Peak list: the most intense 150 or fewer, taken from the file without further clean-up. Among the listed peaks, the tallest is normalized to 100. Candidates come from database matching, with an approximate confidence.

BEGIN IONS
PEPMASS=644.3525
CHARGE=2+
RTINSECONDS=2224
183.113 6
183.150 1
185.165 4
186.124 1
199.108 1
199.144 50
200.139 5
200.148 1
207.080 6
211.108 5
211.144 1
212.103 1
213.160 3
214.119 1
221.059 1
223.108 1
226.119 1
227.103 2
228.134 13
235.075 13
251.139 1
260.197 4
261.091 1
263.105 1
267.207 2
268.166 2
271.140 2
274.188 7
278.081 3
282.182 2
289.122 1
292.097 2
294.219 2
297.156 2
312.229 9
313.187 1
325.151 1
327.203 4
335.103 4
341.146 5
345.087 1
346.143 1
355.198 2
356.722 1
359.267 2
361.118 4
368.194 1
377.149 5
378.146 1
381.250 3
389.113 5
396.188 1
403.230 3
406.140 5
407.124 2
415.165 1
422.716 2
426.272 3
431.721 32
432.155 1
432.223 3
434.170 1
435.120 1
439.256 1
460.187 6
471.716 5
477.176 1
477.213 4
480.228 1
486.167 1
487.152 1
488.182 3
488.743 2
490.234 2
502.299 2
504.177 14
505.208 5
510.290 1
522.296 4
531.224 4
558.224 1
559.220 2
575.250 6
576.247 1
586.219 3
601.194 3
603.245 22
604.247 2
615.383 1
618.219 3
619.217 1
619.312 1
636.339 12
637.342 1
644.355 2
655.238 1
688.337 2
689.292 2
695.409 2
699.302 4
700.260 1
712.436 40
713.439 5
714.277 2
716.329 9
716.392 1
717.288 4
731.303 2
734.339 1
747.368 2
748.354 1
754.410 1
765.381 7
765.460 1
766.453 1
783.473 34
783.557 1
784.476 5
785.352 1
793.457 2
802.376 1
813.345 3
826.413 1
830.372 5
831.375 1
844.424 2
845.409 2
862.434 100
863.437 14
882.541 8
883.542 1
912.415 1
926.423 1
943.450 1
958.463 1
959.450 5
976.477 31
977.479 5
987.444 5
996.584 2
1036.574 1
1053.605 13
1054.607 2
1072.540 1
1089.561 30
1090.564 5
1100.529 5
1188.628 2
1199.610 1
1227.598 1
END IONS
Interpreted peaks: 862.434 -> y7; 199.144 -> b2; 431.721 -> y7 2+; 976.477 -> y8; 1089.561 -> y9; 603.245 -> internal PENM(diox)V; 863.437 -> y7 M+1; 504.177 -> internal PENM(diox); 228.134 -> internal LN; 636.339 -> y5; 716.329 -> internal PENM(diox)VI; 312.229 -> b3; 765.381 -> y6; 200.139 -> internal LN-CO; 389.113 -> internal ENM(diox)-H2O; 377.149 -> internal NM(diox)V; 1090.564 -> y9 M+1; 977.479 -> y8 M+1; 341.146 -> internal NPE; 959.450 -> y8-NH3; 185.165 -> internal VL-CO; 327.203 -> internal VLN; 522.296 -> y4; 260.197 -> y2; 426.272 -> b4; 213.160 -> internal VL; 432.223 -> y7 2+ M+1; 278.081 -> internal NM(diox); 488.743 -> y8 2+; 844.424 -> y7-H2O; 845.409 -> y7-NH3; 227.103 -> internal PE; 604.247 -> internal PENM(diox)V M+1; 1188.628 -> y10; 490.234 -> internal NM(diox)VI; 294.219 -> b3-H2O; 644.355 -> prec 2+; 747.368 -> y6-H2O; 359.267 -> y3; 422.716 -> y7-H2O 2+; 407.124 -> internal ENM(diox); 1072.540 -> y9-NH3; 637.342 -> y5 M+1; 958.463 -> y8-H2O; 263.105 -> internal M(diox)V; 199.108 -> internal PE-CO; 212.103 -> internal NP; 912.415 -> b8-NH3; 200.148 -> b2 M+1; 619.312 -> y5-NH3; 748.354 -> y6-NH3; 480.228 -> y8-NH3 2+
First choice: VVLNPENM(diox)VIK (good, 90%)
PTMs: dioxidation on M8 | Molecular formula: C56H98N14O18S | Matched intensity: 59% | Source protein: arsenite-transporting ATPase (CT1939, Q8KB52) | Residues: 207-217 | Residues whose order the peaks leave open: I10-K11

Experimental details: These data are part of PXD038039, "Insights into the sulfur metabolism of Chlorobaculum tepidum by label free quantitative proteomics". The sample is from Chlorobaculum tepidum TLS. The sample: material: extracellular sulfur globules; time: 40 hours post incubation. The protease used was trypsin. Fragmentation by HCD.